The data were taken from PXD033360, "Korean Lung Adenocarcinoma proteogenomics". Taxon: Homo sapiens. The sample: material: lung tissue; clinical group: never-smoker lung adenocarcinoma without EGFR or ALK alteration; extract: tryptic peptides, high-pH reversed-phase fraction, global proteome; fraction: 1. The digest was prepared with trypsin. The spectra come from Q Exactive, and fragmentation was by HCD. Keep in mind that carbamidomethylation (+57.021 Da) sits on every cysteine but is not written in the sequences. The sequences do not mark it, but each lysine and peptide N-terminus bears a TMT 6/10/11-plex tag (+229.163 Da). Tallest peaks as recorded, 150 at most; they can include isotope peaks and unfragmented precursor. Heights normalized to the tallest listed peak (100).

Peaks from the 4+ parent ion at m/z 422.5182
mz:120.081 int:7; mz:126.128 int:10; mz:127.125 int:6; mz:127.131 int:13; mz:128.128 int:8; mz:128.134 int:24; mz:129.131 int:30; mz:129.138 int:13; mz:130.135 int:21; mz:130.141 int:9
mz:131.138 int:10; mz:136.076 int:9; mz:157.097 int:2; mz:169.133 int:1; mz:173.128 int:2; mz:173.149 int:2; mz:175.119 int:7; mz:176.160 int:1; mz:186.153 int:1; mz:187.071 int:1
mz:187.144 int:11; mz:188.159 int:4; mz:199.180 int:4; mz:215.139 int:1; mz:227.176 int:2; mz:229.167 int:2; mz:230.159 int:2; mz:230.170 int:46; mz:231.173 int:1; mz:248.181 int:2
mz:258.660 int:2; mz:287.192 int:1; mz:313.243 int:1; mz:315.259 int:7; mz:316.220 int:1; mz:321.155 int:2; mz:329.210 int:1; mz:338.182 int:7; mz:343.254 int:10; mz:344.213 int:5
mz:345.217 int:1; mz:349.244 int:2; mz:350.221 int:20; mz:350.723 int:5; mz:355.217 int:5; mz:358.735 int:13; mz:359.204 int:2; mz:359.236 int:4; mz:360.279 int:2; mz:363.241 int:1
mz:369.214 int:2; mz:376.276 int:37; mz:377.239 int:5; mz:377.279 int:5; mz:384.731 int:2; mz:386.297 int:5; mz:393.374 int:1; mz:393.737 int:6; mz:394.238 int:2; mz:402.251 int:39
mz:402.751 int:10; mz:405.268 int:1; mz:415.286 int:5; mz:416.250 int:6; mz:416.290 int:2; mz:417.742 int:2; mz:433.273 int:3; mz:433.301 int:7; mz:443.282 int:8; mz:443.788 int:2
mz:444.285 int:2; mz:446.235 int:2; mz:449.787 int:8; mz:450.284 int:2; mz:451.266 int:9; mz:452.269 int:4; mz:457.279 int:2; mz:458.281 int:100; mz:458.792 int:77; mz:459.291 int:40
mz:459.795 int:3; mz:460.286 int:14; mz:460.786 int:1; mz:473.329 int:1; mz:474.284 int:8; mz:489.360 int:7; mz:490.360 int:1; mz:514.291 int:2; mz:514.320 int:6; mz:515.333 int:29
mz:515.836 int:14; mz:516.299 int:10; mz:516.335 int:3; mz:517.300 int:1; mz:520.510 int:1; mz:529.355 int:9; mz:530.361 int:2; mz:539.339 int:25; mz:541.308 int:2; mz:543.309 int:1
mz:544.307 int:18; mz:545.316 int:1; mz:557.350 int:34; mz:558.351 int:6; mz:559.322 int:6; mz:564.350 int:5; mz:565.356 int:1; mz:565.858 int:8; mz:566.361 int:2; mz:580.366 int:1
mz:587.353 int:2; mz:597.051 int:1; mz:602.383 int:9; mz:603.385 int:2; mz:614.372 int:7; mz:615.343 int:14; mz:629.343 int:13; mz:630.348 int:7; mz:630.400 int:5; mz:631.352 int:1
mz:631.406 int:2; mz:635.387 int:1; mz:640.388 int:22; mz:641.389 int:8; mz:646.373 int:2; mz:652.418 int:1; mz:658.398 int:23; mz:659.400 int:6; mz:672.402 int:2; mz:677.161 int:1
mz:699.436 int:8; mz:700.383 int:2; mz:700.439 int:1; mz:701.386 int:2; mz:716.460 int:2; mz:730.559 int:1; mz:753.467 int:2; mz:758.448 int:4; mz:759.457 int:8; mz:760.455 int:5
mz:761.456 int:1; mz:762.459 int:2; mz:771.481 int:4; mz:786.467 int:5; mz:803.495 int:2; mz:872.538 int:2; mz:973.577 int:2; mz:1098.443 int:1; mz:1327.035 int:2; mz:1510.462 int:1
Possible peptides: {"LDVTILSPSRK": 0.99}
Formula: C70[13C]8H137N17[15N]2O21
Precursor error: -0.5 ppm
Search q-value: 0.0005
Protein match: Filamin-B (FLNB, O75369)
Location: 977-987
Observed mass: 1686.044 Da
Fragment ions:
126.128,reporter ion
127.125,reporter ion
127.131,reporter ion
128.128,reporter ion
128.134,reporter ion
129.131,reporter ion
129.138,reporter ion
130.135,reporter ion
130.141,reporter ion
131.138,reporter ion
187.144,int. TI-CO
199.180,int. IL-CO
215.139,int. TI
227.176,int. IL
230.170,intact tag
231.173,intact tag iso1
315.259,a1
343.254,b1
350.221,y4-NH3(2+)
350.723,y4-NH3(2+) iso1
358.735,y4(2+)
359.236,y4(2+) iso1
376.276,y1
377.279,y1 iso1
393.737,y5-NH3(2+)
394.238,y5-NH3(2+) iso1
402.251,y5(2+)
402.751,y5(2+) iso1
449.787,y6-H2O(2+)
458.281,b2
458.792,y6(2+)
459.291,y6(2+) iso1
459.795,y6(2+) iso2
515.333,y7(2+)
515.836,y7(2+) iso1
516.335,y7(2+) iso2
529.355,a3
530.361,a3 iso1
539.339,b3-H2O
557.350,b3
558.351,b3 iso1
565.858,y8(2+)
566.361,y8(2+) iso1
602.383,y3-NH3
603.385,y3-NH3 iso1
630.400,a4
631.406,a4 iso1
640.388,b4-H2O
641.389,b4-H2O iso1
658.398,b4
659.400,b4 iso1
699.436,y4-NH3
700.439,y4-NH3 iso1
716.460,y4
753.467,b5-H2O
771.481,b5
786.467,y5-NH3
803.495,y5